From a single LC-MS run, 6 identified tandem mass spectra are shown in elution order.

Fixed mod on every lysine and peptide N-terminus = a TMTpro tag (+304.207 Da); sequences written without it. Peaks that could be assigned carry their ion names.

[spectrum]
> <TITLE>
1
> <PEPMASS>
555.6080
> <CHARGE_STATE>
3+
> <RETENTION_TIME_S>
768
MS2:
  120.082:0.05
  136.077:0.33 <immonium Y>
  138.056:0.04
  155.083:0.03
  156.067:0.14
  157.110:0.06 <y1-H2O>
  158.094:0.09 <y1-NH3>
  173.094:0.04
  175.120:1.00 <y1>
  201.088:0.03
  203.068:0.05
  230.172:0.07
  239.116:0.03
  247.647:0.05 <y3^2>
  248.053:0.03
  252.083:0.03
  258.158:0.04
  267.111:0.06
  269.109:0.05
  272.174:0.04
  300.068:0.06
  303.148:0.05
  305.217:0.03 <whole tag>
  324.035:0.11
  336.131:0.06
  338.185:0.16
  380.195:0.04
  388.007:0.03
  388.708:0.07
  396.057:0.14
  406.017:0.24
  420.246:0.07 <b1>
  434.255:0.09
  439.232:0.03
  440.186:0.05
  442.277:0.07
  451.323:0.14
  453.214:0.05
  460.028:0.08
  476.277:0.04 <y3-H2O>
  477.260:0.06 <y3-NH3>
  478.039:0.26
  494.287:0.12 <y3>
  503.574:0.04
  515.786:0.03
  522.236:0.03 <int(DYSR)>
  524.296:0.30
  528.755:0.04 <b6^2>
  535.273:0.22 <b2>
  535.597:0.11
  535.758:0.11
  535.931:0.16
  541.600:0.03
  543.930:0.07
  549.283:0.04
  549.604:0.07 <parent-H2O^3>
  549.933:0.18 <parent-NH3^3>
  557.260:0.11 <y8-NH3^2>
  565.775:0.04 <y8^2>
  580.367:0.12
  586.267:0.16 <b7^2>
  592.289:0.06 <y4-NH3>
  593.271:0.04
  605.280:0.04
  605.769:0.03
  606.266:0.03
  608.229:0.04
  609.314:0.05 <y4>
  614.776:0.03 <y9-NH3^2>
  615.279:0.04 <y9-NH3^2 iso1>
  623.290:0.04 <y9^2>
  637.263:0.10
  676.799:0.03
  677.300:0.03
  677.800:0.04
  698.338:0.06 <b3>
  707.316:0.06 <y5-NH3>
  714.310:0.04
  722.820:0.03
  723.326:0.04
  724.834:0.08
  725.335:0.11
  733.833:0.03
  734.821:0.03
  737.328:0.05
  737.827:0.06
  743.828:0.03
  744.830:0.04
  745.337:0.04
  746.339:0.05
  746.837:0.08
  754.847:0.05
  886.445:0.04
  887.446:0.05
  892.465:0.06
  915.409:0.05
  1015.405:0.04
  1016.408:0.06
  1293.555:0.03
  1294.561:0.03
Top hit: DDYSRDDYRR
Chance of being right: 98%
Monoisotopic mass: 1663.7875 Da

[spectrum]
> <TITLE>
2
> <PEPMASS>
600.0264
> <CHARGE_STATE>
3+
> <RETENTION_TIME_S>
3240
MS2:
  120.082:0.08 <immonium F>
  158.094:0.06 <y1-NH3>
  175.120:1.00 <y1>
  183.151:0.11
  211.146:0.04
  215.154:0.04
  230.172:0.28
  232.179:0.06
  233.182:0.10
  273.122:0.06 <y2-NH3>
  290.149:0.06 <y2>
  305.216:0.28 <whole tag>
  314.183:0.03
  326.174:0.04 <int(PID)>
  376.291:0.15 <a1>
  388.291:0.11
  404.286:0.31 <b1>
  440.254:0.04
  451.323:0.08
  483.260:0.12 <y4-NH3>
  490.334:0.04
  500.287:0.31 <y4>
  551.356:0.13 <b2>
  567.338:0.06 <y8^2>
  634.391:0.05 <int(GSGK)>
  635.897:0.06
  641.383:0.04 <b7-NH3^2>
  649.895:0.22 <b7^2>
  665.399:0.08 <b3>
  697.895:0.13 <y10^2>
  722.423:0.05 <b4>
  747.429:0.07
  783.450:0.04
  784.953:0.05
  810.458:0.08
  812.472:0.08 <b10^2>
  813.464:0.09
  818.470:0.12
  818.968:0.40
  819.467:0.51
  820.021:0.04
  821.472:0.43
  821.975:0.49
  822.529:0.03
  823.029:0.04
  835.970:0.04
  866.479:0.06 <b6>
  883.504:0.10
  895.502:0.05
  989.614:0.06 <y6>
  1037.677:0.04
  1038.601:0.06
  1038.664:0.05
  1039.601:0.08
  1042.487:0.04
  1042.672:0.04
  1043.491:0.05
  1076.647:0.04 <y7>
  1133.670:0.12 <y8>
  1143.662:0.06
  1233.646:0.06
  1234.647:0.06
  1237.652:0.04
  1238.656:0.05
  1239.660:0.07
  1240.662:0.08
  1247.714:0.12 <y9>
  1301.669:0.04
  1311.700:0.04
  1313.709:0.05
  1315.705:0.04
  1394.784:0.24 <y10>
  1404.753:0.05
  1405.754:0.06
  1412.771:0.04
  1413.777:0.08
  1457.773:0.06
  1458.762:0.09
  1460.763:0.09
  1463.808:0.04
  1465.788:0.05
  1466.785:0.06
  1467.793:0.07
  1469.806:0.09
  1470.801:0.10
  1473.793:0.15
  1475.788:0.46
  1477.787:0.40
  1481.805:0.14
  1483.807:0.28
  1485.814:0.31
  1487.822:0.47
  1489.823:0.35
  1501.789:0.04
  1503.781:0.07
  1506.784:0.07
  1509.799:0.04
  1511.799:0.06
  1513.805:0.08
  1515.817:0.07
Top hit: VFNGSGKPIDR
Chance of being right: 99%
Monoisotopic mass: 1797.0394 Da

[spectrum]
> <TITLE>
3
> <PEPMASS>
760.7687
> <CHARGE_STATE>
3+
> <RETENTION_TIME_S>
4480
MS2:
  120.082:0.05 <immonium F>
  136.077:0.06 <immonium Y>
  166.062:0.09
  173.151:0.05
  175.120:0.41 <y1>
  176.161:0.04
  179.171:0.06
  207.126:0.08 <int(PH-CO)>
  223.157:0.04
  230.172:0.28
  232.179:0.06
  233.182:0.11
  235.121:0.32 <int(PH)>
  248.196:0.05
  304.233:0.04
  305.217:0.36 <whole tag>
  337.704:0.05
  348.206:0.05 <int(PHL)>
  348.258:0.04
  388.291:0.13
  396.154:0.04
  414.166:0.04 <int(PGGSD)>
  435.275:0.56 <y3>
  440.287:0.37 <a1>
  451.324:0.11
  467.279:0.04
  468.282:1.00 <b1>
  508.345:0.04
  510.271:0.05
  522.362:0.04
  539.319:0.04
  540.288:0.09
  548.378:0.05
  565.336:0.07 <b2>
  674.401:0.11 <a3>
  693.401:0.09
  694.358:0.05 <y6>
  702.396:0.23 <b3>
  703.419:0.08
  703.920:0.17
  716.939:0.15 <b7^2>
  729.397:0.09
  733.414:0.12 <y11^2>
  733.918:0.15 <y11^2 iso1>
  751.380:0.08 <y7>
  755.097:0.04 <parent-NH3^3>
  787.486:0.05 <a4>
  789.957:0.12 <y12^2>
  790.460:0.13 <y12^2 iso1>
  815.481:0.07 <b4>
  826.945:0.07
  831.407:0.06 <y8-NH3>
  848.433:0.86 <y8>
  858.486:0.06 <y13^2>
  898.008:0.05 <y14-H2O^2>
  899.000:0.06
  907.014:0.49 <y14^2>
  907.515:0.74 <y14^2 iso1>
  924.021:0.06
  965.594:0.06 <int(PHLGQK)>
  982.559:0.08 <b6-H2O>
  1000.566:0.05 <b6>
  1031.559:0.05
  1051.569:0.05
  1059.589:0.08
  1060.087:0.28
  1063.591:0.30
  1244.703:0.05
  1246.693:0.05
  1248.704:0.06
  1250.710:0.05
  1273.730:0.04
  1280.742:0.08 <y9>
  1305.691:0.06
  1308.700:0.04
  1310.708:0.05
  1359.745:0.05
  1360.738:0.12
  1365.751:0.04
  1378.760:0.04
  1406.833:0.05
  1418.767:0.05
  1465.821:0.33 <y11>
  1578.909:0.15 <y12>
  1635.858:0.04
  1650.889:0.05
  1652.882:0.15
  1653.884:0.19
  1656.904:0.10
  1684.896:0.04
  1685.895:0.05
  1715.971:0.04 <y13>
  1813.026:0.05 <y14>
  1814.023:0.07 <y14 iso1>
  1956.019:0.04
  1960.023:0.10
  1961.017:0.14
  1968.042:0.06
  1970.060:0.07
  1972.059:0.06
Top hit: YPHLGQKPGGSDFLR
Chance of being right: 99%
Monoisotopic mass: 2279.2672 Da

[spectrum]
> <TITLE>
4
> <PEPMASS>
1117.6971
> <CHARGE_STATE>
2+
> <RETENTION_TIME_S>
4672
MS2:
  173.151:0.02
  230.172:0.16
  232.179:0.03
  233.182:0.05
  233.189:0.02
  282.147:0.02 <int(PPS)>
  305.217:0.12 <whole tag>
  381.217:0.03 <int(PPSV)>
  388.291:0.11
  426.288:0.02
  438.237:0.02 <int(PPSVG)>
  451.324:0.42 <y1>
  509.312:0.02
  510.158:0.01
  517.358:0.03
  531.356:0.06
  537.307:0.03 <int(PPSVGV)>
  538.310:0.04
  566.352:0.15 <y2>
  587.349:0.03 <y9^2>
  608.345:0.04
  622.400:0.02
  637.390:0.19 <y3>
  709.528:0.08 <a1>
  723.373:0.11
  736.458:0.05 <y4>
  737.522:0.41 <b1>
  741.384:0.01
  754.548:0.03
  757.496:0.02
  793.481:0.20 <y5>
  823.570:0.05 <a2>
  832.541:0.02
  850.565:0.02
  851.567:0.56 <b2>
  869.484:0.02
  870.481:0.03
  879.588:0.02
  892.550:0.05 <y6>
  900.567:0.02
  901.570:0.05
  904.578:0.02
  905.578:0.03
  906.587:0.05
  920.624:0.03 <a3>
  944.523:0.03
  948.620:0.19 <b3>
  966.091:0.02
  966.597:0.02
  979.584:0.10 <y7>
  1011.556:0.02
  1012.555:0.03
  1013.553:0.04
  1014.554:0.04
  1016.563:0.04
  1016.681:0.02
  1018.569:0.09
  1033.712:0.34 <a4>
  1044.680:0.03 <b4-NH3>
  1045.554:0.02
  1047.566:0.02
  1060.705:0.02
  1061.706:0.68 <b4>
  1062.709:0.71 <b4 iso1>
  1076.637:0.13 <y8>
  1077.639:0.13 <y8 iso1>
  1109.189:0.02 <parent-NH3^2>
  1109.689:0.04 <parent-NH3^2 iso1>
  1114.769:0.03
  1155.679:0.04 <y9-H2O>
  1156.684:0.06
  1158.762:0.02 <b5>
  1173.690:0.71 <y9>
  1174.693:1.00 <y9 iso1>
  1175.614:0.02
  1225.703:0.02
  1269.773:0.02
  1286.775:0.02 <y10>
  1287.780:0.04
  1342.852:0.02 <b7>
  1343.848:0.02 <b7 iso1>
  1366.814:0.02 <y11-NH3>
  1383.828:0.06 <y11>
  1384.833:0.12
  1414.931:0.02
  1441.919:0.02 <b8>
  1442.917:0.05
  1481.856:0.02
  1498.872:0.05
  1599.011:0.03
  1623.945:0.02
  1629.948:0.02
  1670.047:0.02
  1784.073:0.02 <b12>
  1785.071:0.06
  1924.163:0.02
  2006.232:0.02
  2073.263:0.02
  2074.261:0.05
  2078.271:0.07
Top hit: KNPLPPSVGVADK
Chance of being right: 99%
Monoisotopic mass: 2233.3616 Da

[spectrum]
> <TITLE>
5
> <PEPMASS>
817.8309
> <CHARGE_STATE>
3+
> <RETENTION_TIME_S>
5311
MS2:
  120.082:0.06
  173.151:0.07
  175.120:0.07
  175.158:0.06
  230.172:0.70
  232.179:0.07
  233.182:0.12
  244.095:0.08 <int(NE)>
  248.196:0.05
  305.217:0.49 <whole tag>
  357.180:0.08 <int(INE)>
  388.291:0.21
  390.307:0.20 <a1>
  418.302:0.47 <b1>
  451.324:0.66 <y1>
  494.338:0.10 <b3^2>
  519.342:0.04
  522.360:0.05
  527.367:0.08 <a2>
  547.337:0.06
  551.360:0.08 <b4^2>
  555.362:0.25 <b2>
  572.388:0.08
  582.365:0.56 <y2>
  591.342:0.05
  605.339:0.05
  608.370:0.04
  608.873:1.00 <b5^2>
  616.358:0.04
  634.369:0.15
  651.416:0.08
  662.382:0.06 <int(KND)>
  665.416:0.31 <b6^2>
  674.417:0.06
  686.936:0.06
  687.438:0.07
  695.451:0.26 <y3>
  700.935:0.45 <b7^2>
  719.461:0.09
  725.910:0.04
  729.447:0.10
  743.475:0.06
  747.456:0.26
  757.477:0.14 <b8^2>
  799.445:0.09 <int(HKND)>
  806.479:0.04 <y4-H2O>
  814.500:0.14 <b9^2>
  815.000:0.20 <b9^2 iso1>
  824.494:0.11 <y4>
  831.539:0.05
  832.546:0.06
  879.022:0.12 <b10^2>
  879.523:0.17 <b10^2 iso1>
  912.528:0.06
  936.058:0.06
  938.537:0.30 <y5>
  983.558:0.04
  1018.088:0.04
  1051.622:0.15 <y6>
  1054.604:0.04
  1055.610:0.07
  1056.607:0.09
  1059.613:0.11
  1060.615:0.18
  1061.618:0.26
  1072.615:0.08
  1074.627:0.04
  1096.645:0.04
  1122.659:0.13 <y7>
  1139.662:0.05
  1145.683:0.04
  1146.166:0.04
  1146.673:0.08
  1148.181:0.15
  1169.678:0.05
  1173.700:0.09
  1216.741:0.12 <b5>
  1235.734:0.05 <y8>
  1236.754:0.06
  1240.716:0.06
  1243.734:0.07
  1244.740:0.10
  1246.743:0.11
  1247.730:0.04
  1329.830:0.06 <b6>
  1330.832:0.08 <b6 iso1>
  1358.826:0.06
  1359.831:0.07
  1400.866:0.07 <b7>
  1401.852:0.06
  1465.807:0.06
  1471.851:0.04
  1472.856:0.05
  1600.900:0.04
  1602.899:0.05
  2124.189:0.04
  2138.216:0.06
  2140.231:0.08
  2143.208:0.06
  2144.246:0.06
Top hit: LHKNDIAINELMK
Chance of being right: 99%
Monoisotopic mass: 2450.4501 Da

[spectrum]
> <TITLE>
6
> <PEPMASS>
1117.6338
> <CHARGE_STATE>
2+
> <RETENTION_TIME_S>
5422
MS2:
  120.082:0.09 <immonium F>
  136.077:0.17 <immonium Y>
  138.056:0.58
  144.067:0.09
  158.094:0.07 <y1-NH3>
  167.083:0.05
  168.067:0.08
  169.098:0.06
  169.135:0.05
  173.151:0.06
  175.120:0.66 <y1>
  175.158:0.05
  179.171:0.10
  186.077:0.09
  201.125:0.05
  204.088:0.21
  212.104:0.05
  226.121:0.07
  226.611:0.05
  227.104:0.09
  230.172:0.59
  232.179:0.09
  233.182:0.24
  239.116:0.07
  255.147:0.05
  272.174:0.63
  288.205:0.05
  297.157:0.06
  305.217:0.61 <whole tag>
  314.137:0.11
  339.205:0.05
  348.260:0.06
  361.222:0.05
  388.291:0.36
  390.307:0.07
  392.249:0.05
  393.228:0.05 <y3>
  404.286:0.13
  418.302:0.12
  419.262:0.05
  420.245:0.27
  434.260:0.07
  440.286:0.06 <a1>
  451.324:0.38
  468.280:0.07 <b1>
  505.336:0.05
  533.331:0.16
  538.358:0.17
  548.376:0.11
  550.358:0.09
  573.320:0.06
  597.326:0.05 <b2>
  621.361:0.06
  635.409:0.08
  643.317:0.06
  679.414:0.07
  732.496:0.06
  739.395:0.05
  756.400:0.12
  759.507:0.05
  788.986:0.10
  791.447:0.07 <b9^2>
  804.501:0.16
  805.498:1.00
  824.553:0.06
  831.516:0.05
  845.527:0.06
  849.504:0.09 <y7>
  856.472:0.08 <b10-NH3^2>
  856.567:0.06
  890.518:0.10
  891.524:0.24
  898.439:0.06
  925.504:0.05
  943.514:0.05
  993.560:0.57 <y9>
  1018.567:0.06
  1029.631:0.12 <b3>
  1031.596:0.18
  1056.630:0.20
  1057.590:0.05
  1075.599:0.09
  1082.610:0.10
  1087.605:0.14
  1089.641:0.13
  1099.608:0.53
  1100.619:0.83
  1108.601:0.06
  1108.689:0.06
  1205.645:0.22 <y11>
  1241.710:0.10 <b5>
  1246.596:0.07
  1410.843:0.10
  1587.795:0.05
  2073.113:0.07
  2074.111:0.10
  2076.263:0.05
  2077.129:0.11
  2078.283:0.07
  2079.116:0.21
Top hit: YEKPDGSPVFIAFR
Chance of being right: 99%
Monoisotopic mass: 2233.2392 Da

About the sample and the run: Source species: Mus musculus. Recorded for this sample: run type: fraction series; material: neocortex; fraction: basic pH fraction 20. Proteins were subjected to digestion with trypsin. How were the spectra acquired? On Orbitrap Exploris 480, using HCD.